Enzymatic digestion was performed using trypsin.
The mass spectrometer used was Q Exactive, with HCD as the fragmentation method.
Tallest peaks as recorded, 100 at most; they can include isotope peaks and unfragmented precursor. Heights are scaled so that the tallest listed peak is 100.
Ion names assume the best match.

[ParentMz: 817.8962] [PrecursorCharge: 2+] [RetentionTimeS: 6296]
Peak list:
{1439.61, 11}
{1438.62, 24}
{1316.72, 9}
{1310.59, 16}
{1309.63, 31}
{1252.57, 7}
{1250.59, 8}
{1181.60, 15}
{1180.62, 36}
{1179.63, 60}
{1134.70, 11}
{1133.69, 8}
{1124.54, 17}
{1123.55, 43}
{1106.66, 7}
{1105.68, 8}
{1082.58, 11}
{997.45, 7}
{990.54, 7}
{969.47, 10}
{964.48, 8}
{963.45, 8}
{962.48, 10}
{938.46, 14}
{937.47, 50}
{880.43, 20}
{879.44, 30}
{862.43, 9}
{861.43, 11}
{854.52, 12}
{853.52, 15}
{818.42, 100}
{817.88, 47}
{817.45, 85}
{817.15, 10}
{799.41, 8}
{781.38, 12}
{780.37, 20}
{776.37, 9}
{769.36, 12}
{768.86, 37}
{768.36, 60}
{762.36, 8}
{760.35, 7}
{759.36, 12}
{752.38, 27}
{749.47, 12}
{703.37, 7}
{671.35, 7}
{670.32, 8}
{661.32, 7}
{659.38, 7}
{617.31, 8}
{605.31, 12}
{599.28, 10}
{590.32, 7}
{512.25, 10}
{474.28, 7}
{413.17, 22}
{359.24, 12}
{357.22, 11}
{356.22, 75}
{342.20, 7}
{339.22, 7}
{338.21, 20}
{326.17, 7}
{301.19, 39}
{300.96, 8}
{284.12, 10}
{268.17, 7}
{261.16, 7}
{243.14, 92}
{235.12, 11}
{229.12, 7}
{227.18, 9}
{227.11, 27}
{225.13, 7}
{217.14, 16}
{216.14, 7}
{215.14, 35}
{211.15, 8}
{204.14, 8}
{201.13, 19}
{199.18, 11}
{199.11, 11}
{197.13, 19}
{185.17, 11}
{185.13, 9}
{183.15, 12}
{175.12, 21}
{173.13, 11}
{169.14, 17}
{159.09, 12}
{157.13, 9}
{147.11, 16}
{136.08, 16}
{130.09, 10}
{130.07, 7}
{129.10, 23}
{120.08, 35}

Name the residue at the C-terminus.
R, that is, arginine.

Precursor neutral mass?
From (m/z − 1.00728) × 2 we get 1633.778 Da.

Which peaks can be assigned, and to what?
[(120.08, "imm F"), (159.09, "imm W"), (169.14, "a2+"), (175.12, "y1+"), (197.13, "b2+"), (284.12, "PEG internal"), (326.17, "b3+"), (359.24, "y3+"), (413.17, "PEGE internal"), (474.28, "y4+"), (512.25, "b5+"), (605.31, "y5+"), (752.38, "y6+"), (759.36, "y13-H2O++"), (768.36, "y13++"), (768.86, "y13++ M+1"), (769.36, "y13++ M+2"), (880.43, "y7+"), (937.47, "y8+"), (1123.55, "y9+"), (1252.57, "y10+"), (1309.63, "y11+"), (1438.62, "y12+")]

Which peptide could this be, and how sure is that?
VPEGEWGQFMDALR
Estimated confidence: high